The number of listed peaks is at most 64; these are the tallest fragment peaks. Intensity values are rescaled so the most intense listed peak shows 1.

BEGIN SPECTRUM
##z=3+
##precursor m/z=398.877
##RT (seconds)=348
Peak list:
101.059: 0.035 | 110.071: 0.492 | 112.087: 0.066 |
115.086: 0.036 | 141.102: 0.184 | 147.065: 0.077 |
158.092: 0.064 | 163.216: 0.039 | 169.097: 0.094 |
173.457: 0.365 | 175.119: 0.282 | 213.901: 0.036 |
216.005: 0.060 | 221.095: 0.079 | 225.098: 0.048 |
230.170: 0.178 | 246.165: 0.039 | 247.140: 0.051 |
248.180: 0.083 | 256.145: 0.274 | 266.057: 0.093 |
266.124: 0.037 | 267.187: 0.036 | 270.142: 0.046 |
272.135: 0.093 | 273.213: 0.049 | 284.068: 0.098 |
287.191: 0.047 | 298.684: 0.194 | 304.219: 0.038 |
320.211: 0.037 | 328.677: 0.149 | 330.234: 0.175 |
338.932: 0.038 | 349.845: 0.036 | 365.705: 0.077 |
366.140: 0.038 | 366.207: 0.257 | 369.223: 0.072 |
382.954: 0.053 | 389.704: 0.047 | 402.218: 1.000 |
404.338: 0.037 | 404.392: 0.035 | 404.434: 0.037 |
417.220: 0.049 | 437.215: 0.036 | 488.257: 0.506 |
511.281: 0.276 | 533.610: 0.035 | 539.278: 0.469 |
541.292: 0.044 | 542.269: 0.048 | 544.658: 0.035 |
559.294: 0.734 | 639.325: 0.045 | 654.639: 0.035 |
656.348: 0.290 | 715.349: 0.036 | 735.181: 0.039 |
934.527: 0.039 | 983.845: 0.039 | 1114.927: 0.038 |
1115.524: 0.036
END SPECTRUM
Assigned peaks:
175.119,y1
417.220,y3
488.257,y4
559.294,y5
656.348,y6
328.677,y6(2+)
287.191,b1
402.218,b2
539.278,b3
270.142,b3(2+)
389.704,b6(2+)
158.092,y1-17
272.135,y2-17
542.269,y5-17
639.325,y6-17
511.281,a3
141.102,internal PA-28
169.097,internal PA
110.071,immonium H
112.087,immonium R-17
230.170,whole tag
Match: (+229.16)-GDHPAAQNR, 0.99
Elemental formula: C46[13C]4H80N17[15N]O16
Calculated mass: 1193.6104 Da
Intensity explained: 63%
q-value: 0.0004
Protein match: Protoporphyrinogen oxidase (PPOX, P50336)
Position in protein: 89-97
Measured neutral mass: 1193.609 Da
Stretches of unproven order: Q7-N8

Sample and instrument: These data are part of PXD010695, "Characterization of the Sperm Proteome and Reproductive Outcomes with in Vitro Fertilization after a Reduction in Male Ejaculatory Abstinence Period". The biological source of the sample is Homo sapiens. Conditions of this sample: material: sperm from semen; clinical group: normal. The peptides come from proteins digested with trypsin. Fragmentation by HCD; spectra measured on Orbitrap Fusion.